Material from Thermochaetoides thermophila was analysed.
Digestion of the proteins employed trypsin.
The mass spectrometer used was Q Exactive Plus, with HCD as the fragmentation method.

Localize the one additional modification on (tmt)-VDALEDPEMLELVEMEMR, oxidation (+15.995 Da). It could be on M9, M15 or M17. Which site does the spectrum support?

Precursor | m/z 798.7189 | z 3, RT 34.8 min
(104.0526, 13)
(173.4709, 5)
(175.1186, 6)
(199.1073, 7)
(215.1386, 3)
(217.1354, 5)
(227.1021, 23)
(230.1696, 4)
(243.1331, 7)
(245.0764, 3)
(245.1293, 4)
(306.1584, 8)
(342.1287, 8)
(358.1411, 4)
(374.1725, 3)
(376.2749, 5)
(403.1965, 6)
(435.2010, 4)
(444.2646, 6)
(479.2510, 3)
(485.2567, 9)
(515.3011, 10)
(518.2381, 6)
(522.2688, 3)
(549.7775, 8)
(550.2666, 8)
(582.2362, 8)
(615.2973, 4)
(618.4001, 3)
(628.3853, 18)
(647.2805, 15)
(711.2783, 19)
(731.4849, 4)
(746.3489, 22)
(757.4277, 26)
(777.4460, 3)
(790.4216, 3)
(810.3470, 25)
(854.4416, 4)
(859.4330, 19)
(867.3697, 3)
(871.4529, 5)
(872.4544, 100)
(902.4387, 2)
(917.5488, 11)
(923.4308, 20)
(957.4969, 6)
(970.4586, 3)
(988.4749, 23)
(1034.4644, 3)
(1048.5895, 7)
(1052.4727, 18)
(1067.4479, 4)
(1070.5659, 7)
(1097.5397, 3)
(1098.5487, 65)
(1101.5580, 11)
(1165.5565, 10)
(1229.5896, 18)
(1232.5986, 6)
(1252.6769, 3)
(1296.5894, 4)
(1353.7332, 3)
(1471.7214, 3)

M15 is the modified position, so the peptide reads (tmt)-VDALEDPEMLELVEM(ox)EMR. Placement on M15 fits y2 at 306.1584 and y3 at 435.2010; placement on M17 does not. y5 at 711.2783, y7 at 923.4308 and y8 at 1052.4727 can be explained by M15 but not by M9.

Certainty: firm, 98%
Annotated peaks: [(104.05, "immonium M"), (175.12, "y1"), (199.11, "internal PE-CO"), (215.14, "internal LE-CO"), (217.14, "internal ML-CO"), (227.10, "internal PE"), (230.17, "whole tag"), (243.13, "internal LE"), (245.08, "internal ED"), (245.13, "internal ML"), (306.16, "y2"), (342.13, "internal EDP"), (358.14, "internal PEM"), (374.17, "internal EML"), (435.20, "y3"), (444.26, "b2"), (515.30, "b3"), (518.24, "y4-CH4SO"), (582.24, "y4"), (628.39, "b4"), (647.28, "y5-CH4SO"), (711.28, "y5"), (746.35, "y6-CH4SO"), (757.43, "b5"), (810.35, "y6"), (854.44, "b6-H2O"), (859.43, "y7-CH4SO"), (872.45, "b6"), (923.43, "y7"), (988.47, "y8-CH4SO"), (1034.46, "y8-H2O"), (1052.47, "y8"), (1098.55, "b8"), (1101.56, "y9-CH4SO"), (1165.56, "y9"), (1229.59, "b9"), (1232.60, "y10-CH4SO"), (1296.59, "y10"), (1471.72, "b11")]